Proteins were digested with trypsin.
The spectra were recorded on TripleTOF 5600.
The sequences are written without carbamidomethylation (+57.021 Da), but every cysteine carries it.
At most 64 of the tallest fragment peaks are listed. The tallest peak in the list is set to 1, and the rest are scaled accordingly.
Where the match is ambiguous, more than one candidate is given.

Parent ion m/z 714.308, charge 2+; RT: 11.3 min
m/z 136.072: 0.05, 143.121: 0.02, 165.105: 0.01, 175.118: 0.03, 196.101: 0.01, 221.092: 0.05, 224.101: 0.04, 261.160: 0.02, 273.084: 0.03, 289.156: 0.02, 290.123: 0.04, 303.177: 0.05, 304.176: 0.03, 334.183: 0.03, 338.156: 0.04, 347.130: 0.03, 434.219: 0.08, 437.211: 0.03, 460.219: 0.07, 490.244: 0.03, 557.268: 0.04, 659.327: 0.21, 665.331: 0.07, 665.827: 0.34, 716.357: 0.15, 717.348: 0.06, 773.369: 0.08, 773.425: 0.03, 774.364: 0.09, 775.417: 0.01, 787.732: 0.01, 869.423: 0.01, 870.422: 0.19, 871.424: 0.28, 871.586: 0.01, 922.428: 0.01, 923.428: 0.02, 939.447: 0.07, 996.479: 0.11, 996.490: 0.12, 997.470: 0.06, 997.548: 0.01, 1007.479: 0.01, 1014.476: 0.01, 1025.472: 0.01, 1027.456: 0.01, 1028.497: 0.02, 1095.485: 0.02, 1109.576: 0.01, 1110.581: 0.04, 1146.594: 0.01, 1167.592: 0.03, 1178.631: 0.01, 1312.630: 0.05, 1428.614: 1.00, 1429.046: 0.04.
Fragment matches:
m/z 175.118: y1+ +R
m/z 303.177: y3+ +GA
m/z 434.219: y4+ +M
m/z 659.327: y7+ +PGA
m/z 716.357: y8+ +G
m/z 773.369: y9+ +G
m/z 870.422: y10+ +P
m/z 221.092: b2+ +YG
m/z 939.447: y11-H3PO4+
m/z 996.479: y12-H3PO4+
m/z 460.219: b5-H3PO4+
m/z 557.268: b6-H3PO4+
m/z 1027.456: b12-H3PO4+
m/z 437.211: int PGGPGA
Top candidate: YGLGS[+79.9663]PGGPGAMGAR
Estimated confidence: 0.99
Calculated monoisotopic mass: 1426.6065 Da; Share of listed intensity explained: 30%; Precursor neutral mass: 1426.601 Da; Order taken from the database: Y1-G2, L3-S5, P9-A11, G13-A14